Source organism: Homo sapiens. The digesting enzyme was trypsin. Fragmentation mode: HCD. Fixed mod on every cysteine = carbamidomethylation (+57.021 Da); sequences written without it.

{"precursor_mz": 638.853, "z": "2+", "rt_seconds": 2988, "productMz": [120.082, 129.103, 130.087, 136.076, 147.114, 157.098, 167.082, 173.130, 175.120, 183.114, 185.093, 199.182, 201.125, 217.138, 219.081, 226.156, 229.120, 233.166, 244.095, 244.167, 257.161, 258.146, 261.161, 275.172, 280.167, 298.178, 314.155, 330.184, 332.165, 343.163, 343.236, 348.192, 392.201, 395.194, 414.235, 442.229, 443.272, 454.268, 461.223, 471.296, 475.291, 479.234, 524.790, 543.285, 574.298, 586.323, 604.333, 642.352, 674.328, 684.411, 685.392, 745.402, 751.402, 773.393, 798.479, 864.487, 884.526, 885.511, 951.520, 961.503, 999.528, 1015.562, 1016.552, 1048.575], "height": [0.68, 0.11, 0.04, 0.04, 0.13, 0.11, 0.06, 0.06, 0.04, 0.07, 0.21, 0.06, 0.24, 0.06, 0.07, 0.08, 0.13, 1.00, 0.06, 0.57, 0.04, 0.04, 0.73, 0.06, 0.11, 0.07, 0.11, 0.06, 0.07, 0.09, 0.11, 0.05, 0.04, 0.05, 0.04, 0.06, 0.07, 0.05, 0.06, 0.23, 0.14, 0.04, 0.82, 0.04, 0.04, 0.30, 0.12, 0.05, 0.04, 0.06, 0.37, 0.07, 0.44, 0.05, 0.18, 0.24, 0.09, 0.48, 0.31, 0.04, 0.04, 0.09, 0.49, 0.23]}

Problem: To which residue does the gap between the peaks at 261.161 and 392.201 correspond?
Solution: The interval measures 131.040 and matches methionine (M), residue mass 131.040.

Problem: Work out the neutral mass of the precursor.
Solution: Using (m/z − 1.00728) × 2, the mass is 1275.691 Da.

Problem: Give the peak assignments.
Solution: a2 233.17; b2 261.16; immonium F 120.08; y2 244.17; y9 1016.55; y8 885.51; y6 685.39; y5 586.32; SL internal 201.13; y4 471.30; y7 798.48; y1 147.11; y1-H2O 129.10; y3 343.24; LMS-H2O internal 314.16; VN[Deamidated]Q internal 343.16; y2-H2O 226.16; MS internal 219.08; LMS internal 332.17; SL-H2O internal 183.11; b4-H2O 461.22; N[Deamidated]Q internal 244.10; VN[Deamidated]QV internal 442.23; SL-CO internal 173.13; y4-NH3 454.27; y1-NH3 130.09; b3 392.20; b4 479.23; y9-NH3 999.53

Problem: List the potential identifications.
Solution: FLMSLVN[Deamidated]QVPK (prob. 90%)

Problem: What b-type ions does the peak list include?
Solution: b2, b3 and b4.

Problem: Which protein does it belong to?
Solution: Eukaryotic translation initiation factor 3 subunit F (EIF3F, O00303), residues 307 to 317.